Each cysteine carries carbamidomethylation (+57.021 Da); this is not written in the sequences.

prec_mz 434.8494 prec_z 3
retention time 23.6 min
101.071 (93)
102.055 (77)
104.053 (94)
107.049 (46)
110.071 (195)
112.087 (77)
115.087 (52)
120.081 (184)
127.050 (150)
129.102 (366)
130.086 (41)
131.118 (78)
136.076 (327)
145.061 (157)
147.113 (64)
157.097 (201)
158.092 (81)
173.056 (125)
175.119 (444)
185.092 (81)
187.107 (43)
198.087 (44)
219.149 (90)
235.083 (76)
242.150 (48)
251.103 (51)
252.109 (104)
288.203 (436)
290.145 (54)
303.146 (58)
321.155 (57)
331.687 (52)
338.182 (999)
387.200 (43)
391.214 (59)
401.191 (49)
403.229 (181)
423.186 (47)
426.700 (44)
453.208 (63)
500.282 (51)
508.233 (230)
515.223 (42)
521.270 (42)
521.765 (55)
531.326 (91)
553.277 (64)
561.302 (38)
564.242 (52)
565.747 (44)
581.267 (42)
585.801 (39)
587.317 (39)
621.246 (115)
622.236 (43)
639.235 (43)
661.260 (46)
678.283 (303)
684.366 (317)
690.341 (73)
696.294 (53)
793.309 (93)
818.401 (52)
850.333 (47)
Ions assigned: y2 (338.182) | y1 (175.119) | immonium Y (136.076) | y5-H2O (678.283) | y7²⁺ (508.233) | a2 (145.061) | b2 (173.056) | immonium Q (101.071) | y1-NH3 (158.092) | immonium R-NH3 (112.087) | y3 (453.208) | y2-NH3 (321.155) | y5 (696.294) | y4-NH3 (564.242) | b7 (850.333) | y6²⁺ (426.700) | y8²⁺ (565.747) | internal-RDQD (515.223) | y4 (581.267)
Hits:
#1 DGDYRDQDYR | 99%
Formula: C53H75N17O22
Theoretical neutral mass: 1301.5273 Da
Share of listed intensity explained: 43%
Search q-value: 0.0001
Protein's organism: Homo sapiens
Residues whose order the peaks leave open: D1-G2

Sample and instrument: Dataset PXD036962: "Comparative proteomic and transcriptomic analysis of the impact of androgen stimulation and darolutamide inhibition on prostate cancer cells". This one is from Homo sapiens. Experimental condition: strain: VCaP; material: prostate cancer cell line. Peptides were produced with trypsin as the protease. Spectra from Q Exactive Plus, fragmentation method HCD.